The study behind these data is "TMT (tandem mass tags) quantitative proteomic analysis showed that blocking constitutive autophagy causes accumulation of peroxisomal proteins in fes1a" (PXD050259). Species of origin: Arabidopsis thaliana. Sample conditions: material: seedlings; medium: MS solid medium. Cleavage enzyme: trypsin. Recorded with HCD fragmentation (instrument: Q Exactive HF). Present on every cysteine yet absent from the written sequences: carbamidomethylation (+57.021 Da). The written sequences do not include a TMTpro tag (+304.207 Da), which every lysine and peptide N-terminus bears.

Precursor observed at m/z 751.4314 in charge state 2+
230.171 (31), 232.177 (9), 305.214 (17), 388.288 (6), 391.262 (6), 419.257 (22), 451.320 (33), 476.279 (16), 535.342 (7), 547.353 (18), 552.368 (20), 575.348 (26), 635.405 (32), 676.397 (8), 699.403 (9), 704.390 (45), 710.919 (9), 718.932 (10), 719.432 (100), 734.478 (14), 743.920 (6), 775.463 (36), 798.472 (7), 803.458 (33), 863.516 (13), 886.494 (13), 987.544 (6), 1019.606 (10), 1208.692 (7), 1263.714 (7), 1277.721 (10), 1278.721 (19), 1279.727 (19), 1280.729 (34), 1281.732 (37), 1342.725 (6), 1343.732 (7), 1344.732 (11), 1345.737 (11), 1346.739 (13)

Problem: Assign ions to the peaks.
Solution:
305.214 tag ion
391.262 a1
419.257 b1
451.320 y1
476.279 b2
535.342 y2-NH3
547.353 a3
552.368 y2
575.348 b3
635.405 y3-CH4SO
676.397 a4
699.403 y3
704.390 b4
719.432 precursor-CH4SO^2+
734.478 y4-CH4SO
775.463 a5
798.472 y4
803.458 b5
863.516 y5-CH4SO
886.494 b6-CH4SO
987.544 b7-CH4SO
1019.606 y7-CH4SO

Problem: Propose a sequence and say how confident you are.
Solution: NGVEVM(ox)TK
Confidence in the match: 99%

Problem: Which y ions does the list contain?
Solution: y1, y2, y3 and y4.

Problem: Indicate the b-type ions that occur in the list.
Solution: b1, b2, b3, b4 and b5.

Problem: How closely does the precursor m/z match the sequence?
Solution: Against the calculated m/z of 751.4306, the error is +1.0 ppm.